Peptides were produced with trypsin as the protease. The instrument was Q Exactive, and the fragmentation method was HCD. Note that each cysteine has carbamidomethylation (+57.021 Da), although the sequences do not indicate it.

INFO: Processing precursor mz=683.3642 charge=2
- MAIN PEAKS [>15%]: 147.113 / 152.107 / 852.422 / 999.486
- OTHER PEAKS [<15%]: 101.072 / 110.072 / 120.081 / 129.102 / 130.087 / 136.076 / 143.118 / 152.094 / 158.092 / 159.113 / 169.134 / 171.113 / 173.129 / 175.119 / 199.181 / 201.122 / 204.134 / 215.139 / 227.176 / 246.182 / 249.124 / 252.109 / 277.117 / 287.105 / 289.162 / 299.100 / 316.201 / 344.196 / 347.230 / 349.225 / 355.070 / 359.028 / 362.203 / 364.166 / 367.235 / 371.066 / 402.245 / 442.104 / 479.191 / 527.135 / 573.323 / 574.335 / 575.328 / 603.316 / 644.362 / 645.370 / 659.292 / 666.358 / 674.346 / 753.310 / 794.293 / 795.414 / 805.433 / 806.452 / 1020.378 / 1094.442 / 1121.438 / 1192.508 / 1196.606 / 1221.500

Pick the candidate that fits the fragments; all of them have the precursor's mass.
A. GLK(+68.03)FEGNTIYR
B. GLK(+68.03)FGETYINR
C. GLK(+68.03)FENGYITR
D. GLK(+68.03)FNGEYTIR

B = GLK(+68.03)FGETYINR. b and y ion matches: 6 for A, 8 for B, 5 for C and 5 for D.

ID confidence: 99%
Ions assigned: 120.081: immonium F; 136.076: immonium Y; 143.118: a(2); 158.092: y(1)-NH3; 171.113: b(2); 175.119: y(1); 289.162: y(2); 349.225: b(3)-H2O; 367.235: b(3); 402.245: y(3); 666.358: y(5); 852.422: y(7); 999.486: y(8)